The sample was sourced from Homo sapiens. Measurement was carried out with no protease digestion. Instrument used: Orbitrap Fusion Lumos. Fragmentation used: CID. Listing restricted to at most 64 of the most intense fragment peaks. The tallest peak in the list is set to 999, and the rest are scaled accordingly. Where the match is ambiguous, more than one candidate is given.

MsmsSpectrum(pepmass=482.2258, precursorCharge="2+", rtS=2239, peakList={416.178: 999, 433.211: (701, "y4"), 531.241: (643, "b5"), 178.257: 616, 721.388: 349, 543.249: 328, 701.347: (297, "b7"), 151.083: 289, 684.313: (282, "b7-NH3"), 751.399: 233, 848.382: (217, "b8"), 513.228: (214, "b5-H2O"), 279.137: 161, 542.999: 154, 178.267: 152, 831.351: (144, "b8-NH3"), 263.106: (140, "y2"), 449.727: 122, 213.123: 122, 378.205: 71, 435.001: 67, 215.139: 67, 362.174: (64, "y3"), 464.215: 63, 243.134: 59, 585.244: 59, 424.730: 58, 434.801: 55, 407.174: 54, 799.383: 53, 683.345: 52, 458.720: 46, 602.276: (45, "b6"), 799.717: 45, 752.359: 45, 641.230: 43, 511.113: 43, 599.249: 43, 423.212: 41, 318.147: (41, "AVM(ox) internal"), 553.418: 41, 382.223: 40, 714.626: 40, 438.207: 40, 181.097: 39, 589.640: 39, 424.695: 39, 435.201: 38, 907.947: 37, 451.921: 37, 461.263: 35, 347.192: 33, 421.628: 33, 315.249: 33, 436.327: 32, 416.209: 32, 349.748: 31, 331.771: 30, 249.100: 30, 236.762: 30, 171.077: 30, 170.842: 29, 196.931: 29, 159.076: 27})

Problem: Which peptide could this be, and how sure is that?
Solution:
* SEQSVAVM(ox)P [99%]

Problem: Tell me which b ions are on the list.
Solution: b5, b6, b7 and b8.

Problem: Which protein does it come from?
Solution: Protein SON (SON, P18583), residues 226 to 234.